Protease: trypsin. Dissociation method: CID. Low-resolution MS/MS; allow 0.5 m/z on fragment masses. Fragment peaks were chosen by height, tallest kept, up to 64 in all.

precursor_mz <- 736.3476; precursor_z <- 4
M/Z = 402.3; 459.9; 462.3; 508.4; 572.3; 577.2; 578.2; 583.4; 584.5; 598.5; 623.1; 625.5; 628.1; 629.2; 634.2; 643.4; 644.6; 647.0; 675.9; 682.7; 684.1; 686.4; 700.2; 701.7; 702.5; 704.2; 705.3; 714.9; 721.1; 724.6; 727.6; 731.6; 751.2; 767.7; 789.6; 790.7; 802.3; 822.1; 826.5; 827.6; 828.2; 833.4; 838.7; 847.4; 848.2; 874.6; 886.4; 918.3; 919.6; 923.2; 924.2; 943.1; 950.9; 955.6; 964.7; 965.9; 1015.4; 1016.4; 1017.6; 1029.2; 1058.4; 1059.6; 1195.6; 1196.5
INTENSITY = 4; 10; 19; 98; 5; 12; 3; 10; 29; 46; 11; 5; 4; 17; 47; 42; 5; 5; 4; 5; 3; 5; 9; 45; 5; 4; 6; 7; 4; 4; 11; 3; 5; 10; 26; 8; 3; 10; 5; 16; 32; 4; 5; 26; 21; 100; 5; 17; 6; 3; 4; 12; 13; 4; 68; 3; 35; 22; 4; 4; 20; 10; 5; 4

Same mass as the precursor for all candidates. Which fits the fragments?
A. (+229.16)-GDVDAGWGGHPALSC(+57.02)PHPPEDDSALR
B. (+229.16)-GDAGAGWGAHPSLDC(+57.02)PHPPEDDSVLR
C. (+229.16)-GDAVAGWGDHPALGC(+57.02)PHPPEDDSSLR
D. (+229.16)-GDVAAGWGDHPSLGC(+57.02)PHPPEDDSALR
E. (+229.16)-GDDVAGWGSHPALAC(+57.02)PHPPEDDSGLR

C, (+229.16)-GDAVAGWGDHPALGC(+57.02)PHPPEDDSSLR.

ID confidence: very strong, 99%
Ions assigned:
462.3  y4
577.2  y5
918.3  y8
459.9  y8^2
1015.4  y9
508.4  y9^2
705.3  y12^2
874.6  y16^2
583.4  y16^3
943.1  y17^2
629.2  y17^3
1029.2  y19^2
572.3  b4
700.2  b6
886.4  b7
1058.4  b9
1195.6  b10
598.5  b10^2
647.0  b11^2
847.4  b15^2
964.7  b17^2
789.6  b21^3
643.4  b5 or b17^3
767.7  b14^2 or y21^3
578.2  y5 13C
1016.4  y9 13C
1059.6  b9 13C
1196.5  b10 13C